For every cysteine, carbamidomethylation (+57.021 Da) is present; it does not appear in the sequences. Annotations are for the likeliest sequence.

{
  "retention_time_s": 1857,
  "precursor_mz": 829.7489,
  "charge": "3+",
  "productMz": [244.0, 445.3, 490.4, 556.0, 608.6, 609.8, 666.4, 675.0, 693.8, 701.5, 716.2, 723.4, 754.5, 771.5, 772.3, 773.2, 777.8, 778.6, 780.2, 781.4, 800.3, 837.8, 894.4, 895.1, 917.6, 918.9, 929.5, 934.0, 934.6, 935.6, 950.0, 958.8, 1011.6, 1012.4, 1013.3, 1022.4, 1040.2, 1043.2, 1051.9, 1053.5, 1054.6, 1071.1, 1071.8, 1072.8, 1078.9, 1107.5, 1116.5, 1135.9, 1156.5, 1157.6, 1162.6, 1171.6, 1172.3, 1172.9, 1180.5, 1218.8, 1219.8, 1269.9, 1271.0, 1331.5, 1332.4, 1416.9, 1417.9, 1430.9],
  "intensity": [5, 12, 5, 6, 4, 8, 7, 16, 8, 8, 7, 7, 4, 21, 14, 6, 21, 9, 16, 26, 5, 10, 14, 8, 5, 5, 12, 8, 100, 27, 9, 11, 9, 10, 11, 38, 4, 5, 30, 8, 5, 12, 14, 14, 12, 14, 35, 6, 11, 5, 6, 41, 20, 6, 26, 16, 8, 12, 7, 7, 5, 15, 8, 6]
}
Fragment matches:
m/z 445.3: y4
m/z 666.4: y11++
m/z 701.5: b5
m/z 716.2: y12++
m/z 723.4: y6
m/z 777.8: b12++
m/z 780.2: y13++
m/z 781.4: b19+++ or y19-H2O+++
m/z 837.8: y14++
m/z 894.4: y15++
m/z 917.6: y8-NH3
m/z 929.5: b7
m/z 934.6: y8
m/z 935.6: y8 M+1
m/z 958.8: y16++
m/z 1013.3: b16-H2O++
m/z 1022.4: b16++
m/z 1051.9: y17++
m/z 1053.5: y9-H2O
m/z 1071.8: y9
m/z 1078.9: b17++
m/z 1116.5: y18++
m/z 1135.9: b18++
m/z 1156.5: b9
m/z 1157.6: b9 M+1
m/z 1180.5: y19++
m/z 1218.8: y10
m/z 1219.8: y10 M+1
m/z 1269.9: b10
m/z 1271.0: b10 M+1
m/z 1416.9: b11
m/z 1417.9: b11 M+1
m/z 1430.9: y12
Match: KQEWEIDQVLFHPNYDLNAK
Probability: 99%
PTMs: none
Chemical formula: C114H167N29O34
Calculated monoisotopic mass: 2486.2230 Da
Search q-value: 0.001
Residues the ladder does not order: P13-N14, Y15-D16, A19-K20

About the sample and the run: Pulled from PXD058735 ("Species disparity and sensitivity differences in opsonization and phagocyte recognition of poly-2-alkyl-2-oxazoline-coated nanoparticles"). Protease used: trypsin. Mass spectrometer: LTQ Orbitrap. Fragmentation method: CID. Fragments were measured at unit resolution, so match them within 0.5 m/z.